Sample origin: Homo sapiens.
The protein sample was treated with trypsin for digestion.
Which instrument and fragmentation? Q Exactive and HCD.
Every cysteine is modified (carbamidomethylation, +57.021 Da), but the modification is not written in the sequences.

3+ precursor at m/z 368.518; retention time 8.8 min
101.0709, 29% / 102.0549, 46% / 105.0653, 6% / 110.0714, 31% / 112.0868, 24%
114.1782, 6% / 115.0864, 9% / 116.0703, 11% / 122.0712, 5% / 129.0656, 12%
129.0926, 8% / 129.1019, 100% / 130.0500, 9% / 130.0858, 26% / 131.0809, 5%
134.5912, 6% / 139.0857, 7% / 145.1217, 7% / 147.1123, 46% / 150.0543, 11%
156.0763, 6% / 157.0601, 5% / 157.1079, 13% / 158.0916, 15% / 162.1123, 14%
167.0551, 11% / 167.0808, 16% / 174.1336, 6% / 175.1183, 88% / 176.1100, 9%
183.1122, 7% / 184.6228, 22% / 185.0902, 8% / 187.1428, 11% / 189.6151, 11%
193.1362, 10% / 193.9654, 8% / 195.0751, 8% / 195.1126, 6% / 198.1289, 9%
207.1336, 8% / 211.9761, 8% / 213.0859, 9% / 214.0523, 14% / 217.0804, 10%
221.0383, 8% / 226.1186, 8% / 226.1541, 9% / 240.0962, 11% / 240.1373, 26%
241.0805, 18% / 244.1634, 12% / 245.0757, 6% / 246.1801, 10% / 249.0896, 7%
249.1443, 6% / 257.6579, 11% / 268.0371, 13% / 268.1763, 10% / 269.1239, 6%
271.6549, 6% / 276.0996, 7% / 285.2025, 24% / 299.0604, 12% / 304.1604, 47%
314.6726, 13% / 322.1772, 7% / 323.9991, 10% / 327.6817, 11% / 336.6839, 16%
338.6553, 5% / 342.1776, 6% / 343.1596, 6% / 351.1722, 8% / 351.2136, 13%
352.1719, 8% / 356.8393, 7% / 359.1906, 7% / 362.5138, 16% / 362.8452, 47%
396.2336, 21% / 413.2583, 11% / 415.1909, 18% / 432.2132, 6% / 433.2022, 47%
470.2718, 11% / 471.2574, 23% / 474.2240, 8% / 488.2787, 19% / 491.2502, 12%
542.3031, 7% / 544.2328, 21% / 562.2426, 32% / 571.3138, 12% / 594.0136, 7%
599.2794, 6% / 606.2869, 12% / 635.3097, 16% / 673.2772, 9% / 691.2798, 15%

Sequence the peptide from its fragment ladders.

Given a precursor m/z of 368.518 and a charge of 3+, the neutral mass equals 1102.532 Da.

Reading the y ions from the C-terminus, with water plus a proton (19.018) as the start:
y1 175.1183: +156.1005 = R
y2 304.1604: +129.0421 = E
y3 433.2022: +129.0418 = E
y4 562.2426: +129.0404 = E
y5 691.2798: +129.0372 = E
Last y -> MH+ (whole peptide): 412.26 = a gap, not read here

b series | from N-terminus | start H+ (1.007):
b2 285.2025: +284.1952 = perhaps K + R (order unknown)
b3 413.2583: +128.0558 = Q
b4 542.3031: +129.0448 = E

These steps get as far as <284.1952>QEEEER, leaving the gaps open.

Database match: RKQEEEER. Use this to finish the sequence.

RK accounts for the 284.1952 gap (calc. 284.196).
Peptide mass: 1102.537 Da (calculated).

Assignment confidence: very strong
Fragment matches:
- imm. Q, 101.07
- imm. E, 102.05
- imm. R-NH3, 112.09
- b2-NH3++, 134.59
- y1-H2O, 157.11
- y1-NH3, 158.09
- y1, 175.12
- b3-H2O++, 198.13
- b3++, 207.13
- b2-NH3, 268.18
- b4++, 271.65
- b2, 285.20
- y2, 304.16
- prec-H2O+++, 362.51
- prec-NH3+++, 362.85
- b3-NH3, 396.23
- b3, 413.26
- y3-H2O, 415.19
- y3, 433.20
- y7++, 474.22
- b4, 542.30
- y4-H2O, 544.23
- y4, 562.24
- y5-H2O, 673.28
- y5, 691.28